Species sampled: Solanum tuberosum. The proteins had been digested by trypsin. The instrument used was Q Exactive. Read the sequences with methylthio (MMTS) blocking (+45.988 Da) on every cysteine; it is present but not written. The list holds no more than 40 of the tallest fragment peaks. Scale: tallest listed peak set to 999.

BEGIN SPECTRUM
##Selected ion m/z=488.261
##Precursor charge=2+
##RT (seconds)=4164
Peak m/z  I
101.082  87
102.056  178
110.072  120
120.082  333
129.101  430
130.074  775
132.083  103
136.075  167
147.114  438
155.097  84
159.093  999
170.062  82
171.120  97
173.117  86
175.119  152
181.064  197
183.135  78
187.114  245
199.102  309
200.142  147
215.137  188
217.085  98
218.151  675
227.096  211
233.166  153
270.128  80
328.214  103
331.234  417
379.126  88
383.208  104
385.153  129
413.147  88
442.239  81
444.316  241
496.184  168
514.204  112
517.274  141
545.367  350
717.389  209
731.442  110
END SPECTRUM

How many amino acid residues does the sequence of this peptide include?
Length: 8 residues.

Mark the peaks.
- y1+, 147.11
- y2+, 218.15
- y3+, 331.23
- y4+, 444.32
- y5+, 545.37
- y6+, 731.44
- y1-H2O+, 129.10
- y2-H2O+, 200.14
- b3-H2O+, 413.15
- a1+, 102.06
- a2+, 217.09
- internal-TI, 215.14
- imm W, 159.09

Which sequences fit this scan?
* EDWTIIAK - confident

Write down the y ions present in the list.
y1, y2, y3, y4, y5 and y6.